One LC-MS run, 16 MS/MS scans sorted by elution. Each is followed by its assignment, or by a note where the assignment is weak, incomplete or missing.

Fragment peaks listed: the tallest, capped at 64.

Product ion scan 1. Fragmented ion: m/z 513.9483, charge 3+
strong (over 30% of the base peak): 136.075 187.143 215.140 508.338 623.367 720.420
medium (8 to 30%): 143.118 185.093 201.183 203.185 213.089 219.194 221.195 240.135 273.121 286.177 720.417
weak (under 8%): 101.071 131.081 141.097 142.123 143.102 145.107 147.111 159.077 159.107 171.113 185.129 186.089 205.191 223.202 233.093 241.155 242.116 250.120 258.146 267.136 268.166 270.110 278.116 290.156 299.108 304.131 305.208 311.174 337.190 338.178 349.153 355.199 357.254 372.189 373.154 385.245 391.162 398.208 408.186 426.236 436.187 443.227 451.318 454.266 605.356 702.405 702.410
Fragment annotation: y1+ (451.318), y2+ (508.338), y3+ (623.367), y4+ (720.420), b2+ (215.140), b3+ (286.177), b4+ (385.245), y3-H2O+ (605.356), y4-H2O+ (702.410), b3-H2O+ (268.166), b5-H2O+ (454.266), a2+ (187.143), SA-CO internal (131.081), AV-CO internal (143.118), SA internal (159.077), AV internal (171.113), PD-CO internal (185.093), LA internal (185.129), AN internal (186.089), PD internal (213.089), AVS-H2O internal (240.135), NY-CO internal (250.120), AVS internal (258.146), PDG internal (270.110), SAN internal (273.121), NY internal (278.116), ANY internal (349.153), VSAN internal (372.189), immonium Y (136.075)
Call: TLAVSANYPDGK[iTRAQ8plex] (confident)
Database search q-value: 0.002
Measured neutral mass: 1538.823 Da
Order not shown by the fragments: T1-L2, S5-Y8

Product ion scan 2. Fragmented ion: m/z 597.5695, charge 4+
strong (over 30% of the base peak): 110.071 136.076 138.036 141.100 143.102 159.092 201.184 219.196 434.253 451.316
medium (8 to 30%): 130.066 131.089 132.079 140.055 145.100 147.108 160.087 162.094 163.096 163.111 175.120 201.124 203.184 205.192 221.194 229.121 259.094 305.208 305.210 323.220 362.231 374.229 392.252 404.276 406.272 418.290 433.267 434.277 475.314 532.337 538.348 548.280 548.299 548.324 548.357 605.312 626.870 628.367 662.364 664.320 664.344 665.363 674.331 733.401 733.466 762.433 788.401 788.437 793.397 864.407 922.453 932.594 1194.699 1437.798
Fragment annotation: y1+ (451.316), y2+ (548.357), y5+ (932.594), y7+ (1194.699), y9+ (1437.798), b1+ (433.267), b2+ (548.299), b3+ (605.312), b4-H2O+ (674.331), immonium Y (136.076), immonium W (159.092), cleaved tag (305.210)
Call: [iTRAQ8plex]-QDGSEEWGYVEVRPK[iTRAQ8plex] (leaning)
Measured neutral mass: 2386.249 Da

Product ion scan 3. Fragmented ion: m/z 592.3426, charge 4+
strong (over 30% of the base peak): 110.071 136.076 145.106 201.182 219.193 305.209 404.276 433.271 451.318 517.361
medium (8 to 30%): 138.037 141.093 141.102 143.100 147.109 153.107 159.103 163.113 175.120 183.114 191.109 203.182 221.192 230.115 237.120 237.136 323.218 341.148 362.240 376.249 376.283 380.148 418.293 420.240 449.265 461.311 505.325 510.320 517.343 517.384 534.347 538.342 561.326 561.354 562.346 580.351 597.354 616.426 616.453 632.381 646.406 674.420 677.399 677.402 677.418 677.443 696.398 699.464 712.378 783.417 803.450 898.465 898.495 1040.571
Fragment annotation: y1+ (451.318), y2+ (580.351), y3+ (677.418), b1+ (433.271), b2+ (561.326), b3+ (674.420), b4+ (803.450), y2-H2O+ (562.346), a3+ (646.406)
Call: [iTRAQ8plex]-QQIEETQIIVTTPEK[iTRAQ8plex] selected as M+1 (fairly confident)
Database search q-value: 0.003
Measured neutral mass: 2365.341 Da (M+1 peak)
Order not shown by the fragments: E5-T12

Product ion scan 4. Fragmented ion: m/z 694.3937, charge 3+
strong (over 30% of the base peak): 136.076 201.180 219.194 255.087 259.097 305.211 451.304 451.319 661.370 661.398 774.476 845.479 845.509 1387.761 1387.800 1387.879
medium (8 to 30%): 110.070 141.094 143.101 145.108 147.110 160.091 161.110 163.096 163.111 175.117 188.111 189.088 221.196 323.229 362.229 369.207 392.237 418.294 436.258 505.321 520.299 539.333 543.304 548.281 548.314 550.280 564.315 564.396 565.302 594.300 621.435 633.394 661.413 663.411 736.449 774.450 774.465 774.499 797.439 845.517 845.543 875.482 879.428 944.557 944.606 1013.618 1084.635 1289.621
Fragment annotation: y1+ (451.319), y2+ (564.396), y3+ (621.435), y4+ (736.449), b4+ (661.370), b5+ (774.465), b6+ (845.509), b7+ (944.557), b9-H2O+ (1084.635), a3+ (520.299), cleaved tag (305.211)
Call: [iTRAQ8plex]-DGALLAVSANEN[Deamidated]GIK[iTRAQ8plex] (fairly confident)
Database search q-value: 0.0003
Measured neutral mass: 2080.159 Da
Order not shown by the fragments: D1-L4, S8-E11

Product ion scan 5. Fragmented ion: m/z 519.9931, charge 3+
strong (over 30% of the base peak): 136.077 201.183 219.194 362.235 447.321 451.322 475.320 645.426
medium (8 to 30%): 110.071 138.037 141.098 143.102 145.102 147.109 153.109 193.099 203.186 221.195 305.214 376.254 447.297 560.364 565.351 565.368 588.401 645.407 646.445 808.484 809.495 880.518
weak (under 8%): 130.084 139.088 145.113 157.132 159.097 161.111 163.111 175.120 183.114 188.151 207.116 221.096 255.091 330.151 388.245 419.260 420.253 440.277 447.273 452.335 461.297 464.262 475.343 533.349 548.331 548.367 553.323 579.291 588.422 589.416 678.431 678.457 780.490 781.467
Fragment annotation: y1+ (451.322), y2+ (565.368), y3+ (678.457), b1+ (362.235), b2+ (475.320), b3+ (588.401), b4+ (645.426), b5+ (808.484), y2-NH3+ (548.331), a2+ (447.321), a5+ (780.490), immonium Y (136.077), cleaved tag (305.214)
Call: [iTRAQ8plex]-GIIGYALNK[iTRAQ8plex] selected as M+1 (confident)
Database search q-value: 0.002
Measured neutral mass: 1556.957 Da (M+1 peak)
Order not shown by the fragments: none

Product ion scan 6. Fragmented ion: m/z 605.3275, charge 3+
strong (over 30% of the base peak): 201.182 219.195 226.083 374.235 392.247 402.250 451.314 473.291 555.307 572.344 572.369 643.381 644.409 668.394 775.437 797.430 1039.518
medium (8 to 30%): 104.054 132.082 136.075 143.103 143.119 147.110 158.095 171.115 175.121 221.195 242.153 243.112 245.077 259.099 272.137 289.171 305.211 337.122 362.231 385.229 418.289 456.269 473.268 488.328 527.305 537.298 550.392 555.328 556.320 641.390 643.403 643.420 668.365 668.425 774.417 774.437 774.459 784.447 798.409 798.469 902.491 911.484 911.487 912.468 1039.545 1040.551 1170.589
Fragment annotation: y1+ (175.121), y4+ (402.250), y5+ (473.291), y6+ (572.344), y7+ (643.381), y8+ (774.437), y9+ (902.491), b1+ (392.247), b2+ (555.307), b3+ (668.394), b4+ (797.430), b5+ (911.484), b6+ (1039.545), b7+ (1170.589), y1-NH3+ (158.095), y3-NH3+ (272.137), y4-NH3+ (385.229), y6-NH3+ (555.328), b2-H2O+ (537.298), a2+ (527.305), AV-CO internal (143.119), AV internal (171.115), AVA internal (242.153), NQ internal (243.112), immonium M (104.054), immonium Y (136.075), y8+ iso1 (775.437), b6+ iso1 (1040.551)
Call: [iTRAQ8plex]-SYLENQMAVALGGR selected as M+1 (confident)
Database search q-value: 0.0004
Measured neutral mass: 1812.961 Da (M+1 peak)
Order not shown by the fragments: L11-G13

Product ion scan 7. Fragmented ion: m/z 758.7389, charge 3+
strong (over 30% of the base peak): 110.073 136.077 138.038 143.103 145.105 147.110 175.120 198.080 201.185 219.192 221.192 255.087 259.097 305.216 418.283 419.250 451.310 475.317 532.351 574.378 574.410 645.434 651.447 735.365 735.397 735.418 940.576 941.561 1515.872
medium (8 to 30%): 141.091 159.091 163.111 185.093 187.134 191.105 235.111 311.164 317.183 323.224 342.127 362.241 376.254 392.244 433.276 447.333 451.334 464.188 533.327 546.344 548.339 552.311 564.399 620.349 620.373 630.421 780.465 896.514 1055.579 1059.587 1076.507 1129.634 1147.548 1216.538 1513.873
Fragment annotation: y1+ (451.310), y2+ (564.399), y3+ (651.447), y4+ (780.465), b1+ (392.244), b3+ (620.349), b4+ (735.397), b7+ (1076.507), b8+ (1147.548)
Call: [iTRAQ8plex]-SLDDPEN[Deamidated]ASFLESIK[iTRAQ8plex] (leaning)
Measured neutral mass: 2273.195 Da

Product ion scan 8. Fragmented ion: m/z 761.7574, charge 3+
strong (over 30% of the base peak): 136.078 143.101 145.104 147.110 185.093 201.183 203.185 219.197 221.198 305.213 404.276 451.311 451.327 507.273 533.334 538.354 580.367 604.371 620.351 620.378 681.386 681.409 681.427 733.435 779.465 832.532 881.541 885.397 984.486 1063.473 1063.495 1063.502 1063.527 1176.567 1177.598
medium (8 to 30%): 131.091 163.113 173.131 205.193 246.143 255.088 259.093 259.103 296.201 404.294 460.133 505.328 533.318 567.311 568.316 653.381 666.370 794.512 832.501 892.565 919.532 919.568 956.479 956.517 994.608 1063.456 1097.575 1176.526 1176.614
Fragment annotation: y1+ (451.311), y2+ (580.367), y3+ (681.409), y5+ (881.541), y6+ (994.608), b1+ (404.276), b2+ (533.318), b3+ (604.371), b7+ (1063.495), b8+ (1176.567), a2+ (505.328), NDN[Deamidated]D internal (460.133), cleaved tag (305.213)
Call: [iTRAQ8plex]-VEANDN[Deamidated]DLLLSITEK[iTRAQ8plex] (leaning); or [iTRAQ8plex]-VEAN[Deamidated]DNDLLLSITEK[iTRAQ8plex] (doubtful)
Localization is not certain.
Measured neutral mass: 2282.250 Da

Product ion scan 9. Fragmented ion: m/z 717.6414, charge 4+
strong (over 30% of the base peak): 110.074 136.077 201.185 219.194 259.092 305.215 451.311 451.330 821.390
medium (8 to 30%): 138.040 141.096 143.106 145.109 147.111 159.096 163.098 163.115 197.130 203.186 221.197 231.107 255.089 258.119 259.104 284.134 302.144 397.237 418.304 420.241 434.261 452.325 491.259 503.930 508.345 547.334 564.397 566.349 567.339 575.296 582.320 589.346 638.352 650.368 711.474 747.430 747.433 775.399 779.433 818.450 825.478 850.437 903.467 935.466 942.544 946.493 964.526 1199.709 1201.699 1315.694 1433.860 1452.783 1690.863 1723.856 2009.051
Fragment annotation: y1+ (451.311), y2+ (564.397), y3+ (711.474), b1+ (434.261), b3+ (638.352), b4+ (775.399), b5+ (903.467), b9+ (1315.694), b10+ (1452.783), b11+++ (503.930), b13-H2O+ (1723.856), b16-H2O+ (2009.051), immonium H (110.074), cleaved tag (305.215)
Call: [iTRAQ8plex]-EFGHQLLADHGMTLATEFLK[iTRAQ8plex] selected as M+1 (confident)
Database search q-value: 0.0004
Measured neutral mass: 2866.536 Da (M+1 peak)
Order not shown by the fragments: F2-G3, L6-D9, M12-E17

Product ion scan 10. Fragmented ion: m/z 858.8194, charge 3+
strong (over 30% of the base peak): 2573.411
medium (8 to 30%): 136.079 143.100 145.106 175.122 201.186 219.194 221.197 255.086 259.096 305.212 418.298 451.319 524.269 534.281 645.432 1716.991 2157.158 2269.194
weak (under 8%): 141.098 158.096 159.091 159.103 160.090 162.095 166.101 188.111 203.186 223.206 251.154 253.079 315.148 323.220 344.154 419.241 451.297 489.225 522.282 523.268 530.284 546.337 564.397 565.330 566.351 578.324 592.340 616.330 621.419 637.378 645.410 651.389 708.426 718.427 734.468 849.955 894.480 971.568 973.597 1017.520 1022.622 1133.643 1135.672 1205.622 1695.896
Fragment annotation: y1+ (175.122), y3+ (419.241), y4+ (534.281), y13++ (849.955), b1+ (418.298), b3+ (645.432), y1-NH3+ (158.096)
Call: [iTRAQ8plex]-IQVMVTTGGTSLK[iTRAQ8plex]DDIMR selected as M+1 (leaning)
Measured neutral mass: 2573.436 Da (M+1 peak)

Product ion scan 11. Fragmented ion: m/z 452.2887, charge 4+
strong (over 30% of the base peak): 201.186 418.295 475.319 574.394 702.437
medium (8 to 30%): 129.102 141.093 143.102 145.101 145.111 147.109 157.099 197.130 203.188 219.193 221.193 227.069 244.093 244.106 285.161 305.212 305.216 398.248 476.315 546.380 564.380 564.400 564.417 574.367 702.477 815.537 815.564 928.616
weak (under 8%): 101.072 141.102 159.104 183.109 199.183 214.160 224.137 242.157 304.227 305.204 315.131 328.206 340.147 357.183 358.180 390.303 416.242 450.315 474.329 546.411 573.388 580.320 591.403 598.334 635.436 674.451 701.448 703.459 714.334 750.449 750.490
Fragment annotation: y2+ (564.400), y3+ (635.436), b1+ (418.295), b2+ (475.319), b3+ (574.394), b4+ (702.437), b5+ (815.537), b6+ (928.616), a1+ (390.303), a4+ (674.451), QN[Deamidated]A internal (315.131), immonium Q (101.072), cleaved tag (305.212)
Call: [iTRAQ8plex]-IGVQIIQN[Deamidated]ALK[iTRAQ8plex] (tentative); or [iTRAQ8plex]-IGVQIIQ[Deamidated]NALK[iTRAQ8plex] (doubtful); or [iTRAQ8plex]-IGVQIIQNALK[iTRAQ8plex] selected as M+1 (doubtful)
The 1 Da shift has two readings: isotope or deamidation.
Measured neutral mass: 1805.126 Da

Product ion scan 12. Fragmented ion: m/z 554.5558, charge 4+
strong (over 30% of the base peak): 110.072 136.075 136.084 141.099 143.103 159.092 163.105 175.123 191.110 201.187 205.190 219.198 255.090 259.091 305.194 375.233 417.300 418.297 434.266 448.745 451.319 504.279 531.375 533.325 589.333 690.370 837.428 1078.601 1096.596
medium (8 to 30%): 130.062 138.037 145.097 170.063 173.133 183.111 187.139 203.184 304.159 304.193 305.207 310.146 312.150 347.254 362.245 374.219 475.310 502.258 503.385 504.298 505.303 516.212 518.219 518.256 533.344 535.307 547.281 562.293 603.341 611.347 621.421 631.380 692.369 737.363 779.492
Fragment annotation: y3+ (375.233), y4+ (504.279), y6+ (837.428), b2+ (533.325), b5++ (448.745), b7+ (1096.596), immonium H (110.072), immonium W (159.092)
Call: [iTRAQ8plex]-EVPHEISIPAFWESIR selected as M+1 (fairly confident)
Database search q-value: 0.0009
Measured neutral mass: 2214.194 Da (M+1 peak)
Order not shown by the fragments: E1-V2, P3-E5, I6-S7, I8-A10, F11-W12, S14-R16

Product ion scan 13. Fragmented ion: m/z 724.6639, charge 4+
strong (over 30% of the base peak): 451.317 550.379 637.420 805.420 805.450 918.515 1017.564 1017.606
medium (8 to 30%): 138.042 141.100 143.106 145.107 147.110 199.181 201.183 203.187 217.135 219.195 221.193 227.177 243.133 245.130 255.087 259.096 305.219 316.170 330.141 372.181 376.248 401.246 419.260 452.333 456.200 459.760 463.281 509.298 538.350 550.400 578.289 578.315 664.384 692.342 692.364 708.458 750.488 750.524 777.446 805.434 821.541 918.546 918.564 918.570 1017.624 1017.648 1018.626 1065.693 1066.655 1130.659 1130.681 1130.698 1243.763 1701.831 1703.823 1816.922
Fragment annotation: y1+ (451.317), y2+ (550.379), y3+ (637.420), y4+ (750.488), y5+ (821.541), b1+ (376.248), b2+ (463.281), b3+ (578.315), b4+ (692.342), b5+ (805.434), b6+ (918.515), b7+ (1017.606), b8+ (1130.681), b9+ (1243.763), TGGN internal (330.141)
Call: [iTRAQ8plex]-ASN[Deamidated]NLLVILEETGGNPFAISVK[iTRAQ8plex] (fairly confident); or [iTRAQ8plex]-ASNN[Deamidated]LLVILEETGGNPFAISVK[iTRAQ8plex] (doubtful)
Localization is not certain.
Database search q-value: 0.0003
Measured neutral mass: 2894.626 Da
Order not shown by the fragments: E10-F17

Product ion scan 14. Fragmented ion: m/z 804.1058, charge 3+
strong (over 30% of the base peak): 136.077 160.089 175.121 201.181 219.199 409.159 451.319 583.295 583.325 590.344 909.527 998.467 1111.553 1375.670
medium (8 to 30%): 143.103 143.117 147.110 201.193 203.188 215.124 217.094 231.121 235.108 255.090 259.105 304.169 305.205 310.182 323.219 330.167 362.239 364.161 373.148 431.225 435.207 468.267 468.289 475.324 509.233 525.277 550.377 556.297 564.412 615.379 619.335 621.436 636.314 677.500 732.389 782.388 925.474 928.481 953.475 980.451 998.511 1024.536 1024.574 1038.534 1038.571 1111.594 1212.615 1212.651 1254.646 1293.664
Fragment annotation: y1+ (451.319), y2+ (550.377), y3+ (621.436), b1+ (362.239), b3+ (619.335), b4+ (782.388), b6+ (998.467), b7+ (1111.553), b6-H2O+ (980.451), b9-H2O+ (1293.664), SEL internal (330.167), immonium Y (136.077)
Call: [iTRAQ8plex]-GQEYSELLSEFMAAVK[iTRAQ8plex] (confident)
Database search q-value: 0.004
Measured neutral mass: 2409.296 Da
Peptide ends: one end was not made by the enzyme
Order not shown by the fragments: Q2-E3, S5-E6, L8-A13

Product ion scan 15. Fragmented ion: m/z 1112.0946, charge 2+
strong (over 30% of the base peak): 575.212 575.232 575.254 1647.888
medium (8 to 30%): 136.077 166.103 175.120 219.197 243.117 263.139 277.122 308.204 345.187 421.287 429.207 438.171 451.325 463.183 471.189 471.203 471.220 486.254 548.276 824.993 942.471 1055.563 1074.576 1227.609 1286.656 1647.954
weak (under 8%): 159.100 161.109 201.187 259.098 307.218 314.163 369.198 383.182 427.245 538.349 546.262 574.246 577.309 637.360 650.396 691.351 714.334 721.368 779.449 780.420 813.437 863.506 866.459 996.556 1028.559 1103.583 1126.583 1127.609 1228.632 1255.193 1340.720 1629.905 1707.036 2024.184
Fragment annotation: y1+ (175.120), y7+ (813.437), y8+ (942.471), y9+ (1055.563), y10+ (1126.583), y11+ (1227.609), y12+ (1340.720), y15+ (1647.888), b2+ (277.122), b4+ (463.183), b9+ (996.556), y15-H2O+ (1629.905), parent-NH3++ (1103.583)
Call: FEEGLPPILTALEVLDHSSR (confident)
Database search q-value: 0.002
Measured neutral mass: 2222.175 Da
Order not shown by the fragments: F1-E2, E3-G4, P6-I8, V14-S19

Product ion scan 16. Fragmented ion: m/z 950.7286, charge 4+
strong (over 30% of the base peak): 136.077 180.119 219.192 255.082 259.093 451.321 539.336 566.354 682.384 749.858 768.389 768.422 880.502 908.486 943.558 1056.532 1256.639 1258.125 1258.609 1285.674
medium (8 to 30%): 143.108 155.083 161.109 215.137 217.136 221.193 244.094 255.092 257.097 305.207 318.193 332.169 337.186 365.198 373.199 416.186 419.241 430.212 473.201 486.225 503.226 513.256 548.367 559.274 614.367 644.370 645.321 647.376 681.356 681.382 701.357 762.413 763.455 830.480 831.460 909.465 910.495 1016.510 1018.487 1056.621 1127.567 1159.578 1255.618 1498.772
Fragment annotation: y1+ (451.321), y2+ (566.354), y3+ (681.382), y4+ (768.389), y6+ (1018.487), y9+ (1285.674), y27+++ (1127.567), b3+ (647.376), b5+ (908.486), b8+ (1255.618), immonium Y (136.077), y3+ iso1 (682.384)
Call: [iTRAQ8plex]-NIDNFFAENEMLAFSMHVVPGISYSN[Deamidated]DK[iTRAQ8plex] selected as M+1 (tentative); or [iTRAQ8plex]-NIDN[Deamidated]FFAENEMLAFSMHVVPGISYSN[Deamidated]DK[iTRAQ8plex] (doubtful)
The 1 Da shift has two readings: isotope or deamidation.
Measured neutral mass: 3798.885 Da (M+1 peak)

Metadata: Material from Arachis hypogaea was analysed. Experimental condition: run type: fraction series; material: shell; extract: high-pH reversed-phase peptide fraction; itraq channels: mixed treatment conditions. Enzyme: trypsin. The mass spectrometer used for acquisition was TripleTOF 5600.